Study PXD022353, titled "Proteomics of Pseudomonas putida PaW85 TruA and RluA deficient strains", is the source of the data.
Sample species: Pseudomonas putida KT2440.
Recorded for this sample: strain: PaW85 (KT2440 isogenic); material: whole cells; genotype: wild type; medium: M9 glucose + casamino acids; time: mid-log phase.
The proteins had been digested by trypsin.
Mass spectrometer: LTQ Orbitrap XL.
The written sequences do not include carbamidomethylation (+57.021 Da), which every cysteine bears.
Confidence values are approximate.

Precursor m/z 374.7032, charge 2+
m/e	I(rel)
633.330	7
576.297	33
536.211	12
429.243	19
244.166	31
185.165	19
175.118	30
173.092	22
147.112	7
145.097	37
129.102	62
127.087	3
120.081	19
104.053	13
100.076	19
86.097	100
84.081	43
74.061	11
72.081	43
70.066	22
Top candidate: ATFANPK
Reliability: confident
Modifications: none
Chemical formula: C34H53N9O10
Precursor mass error: +0.4 ppm
Backbone bonds with an ion: 4 of 6
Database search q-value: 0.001
Protein match: aconitate hydratase (acnA-II, Q88KF4)
Protein positions: 684-690
Species: Pseudomonas putida
Measured neutral mass: 747.392 Da
Residues the ladder does not order: A1-T2, A4-N5
Peak annotations: 70.066 imm P, 74.061 imm T, 84.081 imm K-NH3, 120.081 imm F, 129.102 y(1)-H2O, 145.097 a(2), 147.112 y(1), 173.092 b(2), 244.166 y(2), 429.243 y(4)